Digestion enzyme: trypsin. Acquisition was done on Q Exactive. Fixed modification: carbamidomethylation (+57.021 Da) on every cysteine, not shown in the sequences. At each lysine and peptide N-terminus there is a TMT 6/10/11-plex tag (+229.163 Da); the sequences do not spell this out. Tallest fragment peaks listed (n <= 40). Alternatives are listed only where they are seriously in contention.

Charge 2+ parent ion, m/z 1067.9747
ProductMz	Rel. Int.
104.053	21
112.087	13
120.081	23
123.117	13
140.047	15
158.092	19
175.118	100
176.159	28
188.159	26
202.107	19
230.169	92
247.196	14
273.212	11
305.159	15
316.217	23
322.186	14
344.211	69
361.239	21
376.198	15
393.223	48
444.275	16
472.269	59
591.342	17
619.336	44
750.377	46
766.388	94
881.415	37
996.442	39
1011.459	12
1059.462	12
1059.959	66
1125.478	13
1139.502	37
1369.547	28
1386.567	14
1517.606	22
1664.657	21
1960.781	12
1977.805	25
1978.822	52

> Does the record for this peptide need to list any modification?
Nope.

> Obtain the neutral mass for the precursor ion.
2133.935 Da = 2 × (m/z − 1.00728).

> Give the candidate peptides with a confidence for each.
NQFMMDEEDMLEAFR
Match confidence: 99%
Could also be: nothing close

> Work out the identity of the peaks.
| m/z | ion |
|---|---|
| 175.118 | y1 |
| 766.388 | y6 |
| 230.169 | tag ion |
| 344.211 | b1 |
| 472.269 | b2 |
| 393.223 | y3 |
| 750.377 | b4 |
| 619.336 | b3 |
| 996.442 | b6 |
| 881.415 | b5 |
| 1139.502 | y9 |
| 1369.547 | b9 |
| 316.217 | a1 |
| 120.081 | F immonium |
| 104.053 | M immonium |
| 158.092 | y1-NH3 |
| 591.342 | a3 |
| 444.275 | a2 |
| 376.198 | y3-NH3 |
| 305.159 | y2-NH3 |
| 322.186 | y2 |
| 112.087 | R-NH3 immonium |
| 1125.478 | b7 |
| 1059.462 | precursor-NH3²⁺ |

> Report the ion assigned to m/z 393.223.
The ion y3 accounts for m/z 393.223: the last 3 residues (AFR), charge 1+.

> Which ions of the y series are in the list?
y1, y2, y3, y6 and y9.